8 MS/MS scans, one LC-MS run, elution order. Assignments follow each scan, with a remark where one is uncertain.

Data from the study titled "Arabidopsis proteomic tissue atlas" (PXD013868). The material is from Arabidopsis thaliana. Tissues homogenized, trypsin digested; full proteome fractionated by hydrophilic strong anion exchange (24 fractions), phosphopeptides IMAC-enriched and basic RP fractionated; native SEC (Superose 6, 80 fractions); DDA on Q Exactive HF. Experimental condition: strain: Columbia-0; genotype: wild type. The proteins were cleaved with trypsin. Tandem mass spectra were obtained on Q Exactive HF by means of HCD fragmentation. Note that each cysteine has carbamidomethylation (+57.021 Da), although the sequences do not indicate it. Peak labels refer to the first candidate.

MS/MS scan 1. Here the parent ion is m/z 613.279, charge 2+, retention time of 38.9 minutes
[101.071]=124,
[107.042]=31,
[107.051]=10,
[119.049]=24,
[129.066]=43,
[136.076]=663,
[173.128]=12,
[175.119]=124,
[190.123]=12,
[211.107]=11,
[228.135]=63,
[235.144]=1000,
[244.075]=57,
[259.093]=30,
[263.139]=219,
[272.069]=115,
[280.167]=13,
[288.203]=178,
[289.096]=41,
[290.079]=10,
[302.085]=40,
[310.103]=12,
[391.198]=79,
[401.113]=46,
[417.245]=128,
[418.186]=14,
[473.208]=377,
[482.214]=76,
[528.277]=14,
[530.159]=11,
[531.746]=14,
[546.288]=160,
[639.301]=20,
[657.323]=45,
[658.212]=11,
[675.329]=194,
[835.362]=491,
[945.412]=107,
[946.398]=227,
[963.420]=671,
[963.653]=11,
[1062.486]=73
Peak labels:
imm(Q) 101.071
imm(Y) 136.076
y1+ 175.119
int(VQ) 228.135
a2+ 235.144
int(EE) 259.093
b2+ 263.139
int(CE-H2O) 272.069
y2+ 288.203
int(QC) 289.096
int(CE) 290.079
b3+ 391.198
y3+ 417.245
y6++ 418.186
y7-H2O++ 473.208
y7++ 482.214
y4-H2O+ 528.277
y8++ 531.746
y4+ 546.288
y5-H2O+ 657.323
y5+ 675.329
y6+ 835.362
y7-H2O+ 945.412
y7-NH3+ 946.398
y7+ 963.420
y8+ 1062.486
Best candidate: YVQCEEELR, 0.99
Mods: only the fixed ones
Molecular formula: C51H80N14O19S
Calculated monoisotopic mass: 1224.5445 Da
Backbone bonds with an ion: 8 of 8

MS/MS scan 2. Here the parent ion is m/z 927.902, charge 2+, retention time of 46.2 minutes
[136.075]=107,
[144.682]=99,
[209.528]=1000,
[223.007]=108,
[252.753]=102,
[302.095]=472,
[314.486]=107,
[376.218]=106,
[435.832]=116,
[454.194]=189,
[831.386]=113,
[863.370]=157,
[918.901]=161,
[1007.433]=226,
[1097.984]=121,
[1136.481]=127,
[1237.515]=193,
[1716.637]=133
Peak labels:
b4-NH3+ 454.194
y8+ 863.370
p-H2O++ 918.901
y10+ 1007.433
y11+ 1136.481
y12+ 1237.515
Best candidate: QLNDFTEGSADDEQSAK, 0.90
Mods: none
Molecular formula: C75H115N21O34
Calculated monoisotopic mass: 1853.7915 Da
Backbone bonds with an ion: 4 of 16

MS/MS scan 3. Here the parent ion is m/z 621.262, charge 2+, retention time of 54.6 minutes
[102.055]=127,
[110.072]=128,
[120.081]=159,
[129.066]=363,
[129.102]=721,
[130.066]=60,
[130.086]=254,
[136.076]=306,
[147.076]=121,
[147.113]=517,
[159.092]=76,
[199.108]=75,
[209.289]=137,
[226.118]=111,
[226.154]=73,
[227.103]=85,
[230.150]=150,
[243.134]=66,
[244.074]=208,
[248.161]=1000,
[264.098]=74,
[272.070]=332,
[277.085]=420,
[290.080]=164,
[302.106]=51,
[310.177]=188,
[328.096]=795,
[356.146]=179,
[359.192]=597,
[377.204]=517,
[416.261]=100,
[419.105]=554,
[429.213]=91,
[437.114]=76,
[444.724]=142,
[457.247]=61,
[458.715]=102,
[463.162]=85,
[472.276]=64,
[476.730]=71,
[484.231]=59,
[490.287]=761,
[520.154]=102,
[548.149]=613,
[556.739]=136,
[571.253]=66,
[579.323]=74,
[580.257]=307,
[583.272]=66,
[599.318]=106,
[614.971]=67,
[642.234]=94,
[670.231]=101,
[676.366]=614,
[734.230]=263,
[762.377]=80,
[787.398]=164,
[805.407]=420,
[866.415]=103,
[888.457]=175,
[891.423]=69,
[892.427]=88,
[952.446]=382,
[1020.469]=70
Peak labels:
a1+ 102.055
y1-H2O+ 129.102
y1-NH3+ 130.086
y1+ 147.113
imm(W) 159.092
y2-H2O+ 230.150
int(LE) 243.134
y2+ 248.161
b2-H2O+ 272.070
int(M(ox)E) 277.085
b2+ 290.080
y3-H2O+ 359.192
y3+ 377.204
b3-H2O+ 419.105
int(EWL) 429.213
b3+ 437.114
y7-CH4SO++ 444.724
int(M(ox)EW) 463.162
y4-H2O+ 472.276
y7++ 476.730
y4+ 490.287
b4-H2O+ 548.149
y8++ 556.739
y5+ 676.366
b5-H2O+ 734.230
y6-H2O+ 787.398
y6+ 805.407
y7+ 952.446
Best candidate: ECM(ox)EWLETK, 0.99
Mods: oxidation on M3
Molecular formula: C52H80N12O19S2
Calculated monoisotopic mass: 1240.5104 Da
Backbone bonds with an ion: 8 of 8
Probable second peptide in the scan: KPEEINKEEYAAFYK (3+), giving b2+ 226.154, y2+ 310.177, y3+ 457.247, y5+ 599.318, y6+ 762.377, y7+ 891.423, y8+ 1020.469

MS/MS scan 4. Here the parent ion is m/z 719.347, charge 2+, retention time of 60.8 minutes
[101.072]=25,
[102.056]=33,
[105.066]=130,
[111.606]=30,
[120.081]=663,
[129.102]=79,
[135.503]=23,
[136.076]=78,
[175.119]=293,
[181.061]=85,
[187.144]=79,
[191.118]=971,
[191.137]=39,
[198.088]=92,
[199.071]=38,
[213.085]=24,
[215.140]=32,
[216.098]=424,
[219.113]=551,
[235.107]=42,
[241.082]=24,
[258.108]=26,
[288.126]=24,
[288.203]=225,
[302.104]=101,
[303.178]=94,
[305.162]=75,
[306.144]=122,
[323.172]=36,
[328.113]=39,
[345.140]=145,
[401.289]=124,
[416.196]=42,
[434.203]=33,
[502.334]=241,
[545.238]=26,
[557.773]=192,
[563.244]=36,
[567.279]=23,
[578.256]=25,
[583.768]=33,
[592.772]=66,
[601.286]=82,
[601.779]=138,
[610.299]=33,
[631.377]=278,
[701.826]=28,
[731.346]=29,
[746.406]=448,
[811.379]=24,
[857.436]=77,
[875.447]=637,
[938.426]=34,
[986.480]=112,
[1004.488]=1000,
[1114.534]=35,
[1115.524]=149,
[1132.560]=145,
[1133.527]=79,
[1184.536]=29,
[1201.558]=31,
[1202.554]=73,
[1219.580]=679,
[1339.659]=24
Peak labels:
imm(Q) 101.072
imm(E) 102.056
imm(F) 120.081
y1+ 175.119
int(TI-CO) 187.144
a2+ 191.118
int(SQ-H2O) 198.088
int(TI) 215.140
int(SQ) 216.098
b2+ 219.113
int(FS) 235.107
int(QE) 258.108
y2+ 288.203
b3+ 306.144
int(SQE) 345.140
y3+ 401.289
b4-H2O+ 416.196
b4+ 434.203
y4+ 502.334
b5-H2O+ 545.238
y9-H2O++ 557.773
b5+ 563.244
y10-H2O++ 601.286
y10-NH3++ 601.779
y10++ 610.299
y5+ 631.377
y6+ 746.406
y7-H2O+ 857.436
y7+ 875.447
y8-H2O+ 986.480
y8+ 1004.488
y9-H2O+ 1114.534
y9-NH3+ 1115.524
y9+ 1132.560
y10-H2O+ 1201.558
y10-NH3+ 1202.554
y10+ 1219.580
Best candidate: AFSQEEDETIIR, 0.99
Mods: none
Molecular formula: C61H96N16O24
Calculated monoisotopic mass: 1436.6783 Da
Backbone bonds with an ion: 10 of 11

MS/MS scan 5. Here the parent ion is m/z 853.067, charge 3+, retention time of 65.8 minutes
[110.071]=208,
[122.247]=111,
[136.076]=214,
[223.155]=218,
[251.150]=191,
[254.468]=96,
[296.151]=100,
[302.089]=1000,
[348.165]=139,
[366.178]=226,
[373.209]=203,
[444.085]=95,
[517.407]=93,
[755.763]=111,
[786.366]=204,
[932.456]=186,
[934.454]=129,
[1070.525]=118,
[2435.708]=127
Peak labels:
imm(H) 110.071
imm(Y) 136.076
a2+ 223.155
b2+ 251.150
b3-H2O+ 348.165
b3+ 366.178
y3+ 373.209
y7+ 786.366
b9+ 1070.525
Best candidate: HLDPSIYLMNDENKTPSNDPEK, 0.60; anything else, 0.40

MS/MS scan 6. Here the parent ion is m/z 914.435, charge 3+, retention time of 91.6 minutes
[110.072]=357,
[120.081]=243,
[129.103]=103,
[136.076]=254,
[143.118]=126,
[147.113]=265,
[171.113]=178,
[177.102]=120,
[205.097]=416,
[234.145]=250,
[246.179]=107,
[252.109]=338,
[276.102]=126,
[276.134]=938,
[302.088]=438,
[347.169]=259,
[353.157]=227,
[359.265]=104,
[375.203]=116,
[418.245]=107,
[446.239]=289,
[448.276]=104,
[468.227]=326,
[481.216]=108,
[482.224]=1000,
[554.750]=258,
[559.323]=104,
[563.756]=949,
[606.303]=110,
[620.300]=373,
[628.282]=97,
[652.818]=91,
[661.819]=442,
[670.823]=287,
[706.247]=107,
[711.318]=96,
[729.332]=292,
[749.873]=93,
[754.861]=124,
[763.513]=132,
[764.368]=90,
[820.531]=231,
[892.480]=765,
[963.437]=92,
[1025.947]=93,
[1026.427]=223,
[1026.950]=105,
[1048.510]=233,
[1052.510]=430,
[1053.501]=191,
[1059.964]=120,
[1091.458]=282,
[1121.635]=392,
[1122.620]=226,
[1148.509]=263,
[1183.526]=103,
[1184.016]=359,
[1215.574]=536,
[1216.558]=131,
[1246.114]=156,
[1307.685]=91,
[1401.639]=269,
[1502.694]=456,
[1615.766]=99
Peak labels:
imm(H) 110.072
imm(F) 120.081
y1-H2O+ 129.103
imm(Y) 136.076
y1+ 147.113
y2+ 234.145
b3+ 252.109
int(QF) 276.134
b4+ 353.157
y4+ 448.276
b5+ 481.216
b9++ 482.224
b10-H2O++ 554.750
b10++ 563.756
b11++ 620.300
b6+ 628.282
b12-H2O++ 661.819
b12++ 670.823
b7-H2O+ 711.318
b7+ 729.332
b13-H2O++ 754.861
y8+ 892.480
b9+ 963.437
y17-H2O++ 1048.510
y9+ 1052.510
y10+ 1215.574
y11+ 1401.639
y12+ 1502.694
Best candidate: GGHTQFTPHYITWYCPEAFTLSK, 0.99
Mods: only the fixed ones
Molecular formula: C128H177N31O35S
Calculated monoisotopic mass: 2740.2744 Da
Backbone bonds with an ion: 15 of 22
Probable second peptide in the scan: DEM(ox)QWGDEGPPPLLVK (2+), giving y3+ 359.265, b5+ 706.247, y7+ 763.513, y8+ 820.531

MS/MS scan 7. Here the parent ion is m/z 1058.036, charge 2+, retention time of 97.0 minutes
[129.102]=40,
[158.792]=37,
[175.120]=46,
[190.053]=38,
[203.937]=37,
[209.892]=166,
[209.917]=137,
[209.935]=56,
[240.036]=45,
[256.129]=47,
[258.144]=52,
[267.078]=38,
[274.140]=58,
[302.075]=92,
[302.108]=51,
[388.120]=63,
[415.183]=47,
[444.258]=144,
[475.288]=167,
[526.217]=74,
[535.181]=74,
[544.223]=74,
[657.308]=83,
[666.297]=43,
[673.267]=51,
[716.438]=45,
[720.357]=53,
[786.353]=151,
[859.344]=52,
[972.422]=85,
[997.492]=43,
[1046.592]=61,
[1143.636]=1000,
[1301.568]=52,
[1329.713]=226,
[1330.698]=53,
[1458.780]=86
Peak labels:
y1-H2O+ 129.102
int(SSV-H2O) 256.129
y2-NH3+ 258.144
int(SSV) 274.140
int(AIDD) 415.183
y4+ 475.288
b5-H2O+ 526.217
b5+ 544.223
b6+ 657.308
y6+ 716.438
b7+ 786.353
b8+ 972.422
y10+ 1046.592
y11+ 1143.636
y12+ 1329.713
y13+ 1458.780
Best candidate: EAIDDLEWPGSSVQISLQK, 0.90
Mods: none
Molecular formula: C93H147N23O33
Calculated monoisotopic mass: 2114.0532 Da
Backbone bonds with an ion: 7 of 18

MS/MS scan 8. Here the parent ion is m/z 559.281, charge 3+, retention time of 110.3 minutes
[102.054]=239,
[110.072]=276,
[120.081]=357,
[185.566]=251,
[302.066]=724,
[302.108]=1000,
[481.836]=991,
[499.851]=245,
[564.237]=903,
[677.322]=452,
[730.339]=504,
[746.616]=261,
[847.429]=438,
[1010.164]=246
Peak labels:
imm(E) 102.054
imm(H) 110.072
b5+ 564.237
b6+ 677.322
y5+ 730.339
b8+ 847.429
Best candidate: (pyro)-QSLDHLVAVMEHWK, 0.90
Mods: cyclisation to pyroglutamate on the N-terminus
Molecular formula: C76H114N20O21S
Calculated monoisotopic mass: 1674.8188 Da
Backbone bonds with an ion: 4 of 13